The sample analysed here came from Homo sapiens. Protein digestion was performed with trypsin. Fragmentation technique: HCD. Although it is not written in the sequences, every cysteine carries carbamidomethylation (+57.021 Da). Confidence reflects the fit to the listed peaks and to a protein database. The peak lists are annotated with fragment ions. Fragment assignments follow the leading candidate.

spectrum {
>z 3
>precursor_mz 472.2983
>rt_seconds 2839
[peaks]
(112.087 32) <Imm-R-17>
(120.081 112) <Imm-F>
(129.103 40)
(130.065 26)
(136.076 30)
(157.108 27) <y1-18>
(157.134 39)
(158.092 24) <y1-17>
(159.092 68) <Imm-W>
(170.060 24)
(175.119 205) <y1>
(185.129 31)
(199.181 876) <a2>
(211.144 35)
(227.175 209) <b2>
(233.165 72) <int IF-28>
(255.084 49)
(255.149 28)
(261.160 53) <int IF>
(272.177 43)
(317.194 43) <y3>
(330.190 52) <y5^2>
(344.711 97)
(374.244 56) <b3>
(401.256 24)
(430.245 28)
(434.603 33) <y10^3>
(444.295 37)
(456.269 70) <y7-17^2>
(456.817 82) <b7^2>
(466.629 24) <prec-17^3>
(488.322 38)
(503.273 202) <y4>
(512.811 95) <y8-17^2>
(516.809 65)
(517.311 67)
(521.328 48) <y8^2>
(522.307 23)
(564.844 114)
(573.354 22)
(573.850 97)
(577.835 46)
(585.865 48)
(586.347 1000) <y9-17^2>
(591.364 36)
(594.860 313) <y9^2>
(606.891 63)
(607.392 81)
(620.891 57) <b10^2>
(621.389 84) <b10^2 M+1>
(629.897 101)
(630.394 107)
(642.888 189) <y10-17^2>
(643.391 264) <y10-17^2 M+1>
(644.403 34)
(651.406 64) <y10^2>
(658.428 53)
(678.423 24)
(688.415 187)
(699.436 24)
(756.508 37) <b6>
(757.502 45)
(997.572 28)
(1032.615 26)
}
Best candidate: LIFLLRRWAAR (0.99)
Calculated monoisotopic mass: 1413.8721 Da
Precursor error: +0.7 ppm
Cleavages seen: 7 of 10
Organism: Homo sapiens
Order not fixed by the main ion series: L4-R6